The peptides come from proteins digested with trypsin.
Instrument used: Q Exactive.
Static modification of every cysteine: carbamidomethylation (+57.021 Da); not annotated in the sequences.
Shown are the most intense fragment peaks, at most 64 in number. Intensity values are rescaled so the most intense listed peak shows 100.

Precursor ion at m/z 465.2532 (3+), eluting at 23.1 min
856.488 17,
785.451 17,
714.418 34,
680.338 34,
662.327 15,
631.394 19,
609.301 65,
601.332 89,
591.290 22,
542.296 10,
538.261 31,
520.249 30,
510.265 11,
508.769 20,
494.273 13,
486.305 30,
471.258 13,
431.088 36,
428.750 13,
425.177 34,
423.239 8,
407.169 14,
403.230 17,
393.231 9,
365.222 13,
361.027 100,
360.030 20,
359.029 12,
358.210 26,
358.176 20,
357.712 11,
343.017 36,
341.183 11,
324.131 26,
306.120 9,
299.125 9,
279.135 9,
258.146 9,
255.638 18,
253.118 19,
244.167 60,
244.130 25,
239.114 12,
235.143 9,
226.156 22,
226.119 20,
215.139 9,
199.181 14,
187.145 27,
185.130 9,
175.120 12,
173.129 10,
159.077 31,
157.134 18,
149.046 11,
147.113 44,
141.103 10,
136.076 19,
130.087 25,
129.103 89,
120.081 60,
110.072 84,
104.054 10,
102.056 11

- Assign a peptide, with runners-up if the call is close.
  DAHTLAALDKNPK, probability 99%

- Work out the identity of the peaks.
  110.072 -> immonium H, 129.103 -> y1-H2O+, 130.087 -> y1-NH3+, 147.113 -> y1+, 157.134 -> int(LA-CO), 159.077 -> a2+, 185.130 -> int(LA), 187.145 -> int(TL-CO), 215.139 -> int(TL), 226.156 -> y2-H2O+, 235.143 -> y4-NH3++, 239.114 -> int(HT), 244.130 -> int(DK), 244.167 -> y2+, 306.120 -> b3-H2O+, 324.131 -> b3+, 341.183 -> y3-NH3+, 357.712 -> y6++, 358.176 -> int(DKN), 358.210 -> y3+, 393.231 -> y7++, 403.230 -> y11+++, 407.169 -> b4-H2O+, 423.239 -> int(AHTL), 425.177 -> b4+, 428.750 -> y8++, 471.258 -> int(LDKN), 486.305 -> y4+, 510.265 -> b10-NH3++, 520.249 -> b5-H2O+, 538.261 -> b5+, 591.290 -> b6-H2O+, 601.332 -> y5+, 609.301 -> b6+, 662.327 -> b7-H2O+, 680.338 -> b7+, 714.418 -> y6+, 785.451 -> y7+, 856.488 -> y8+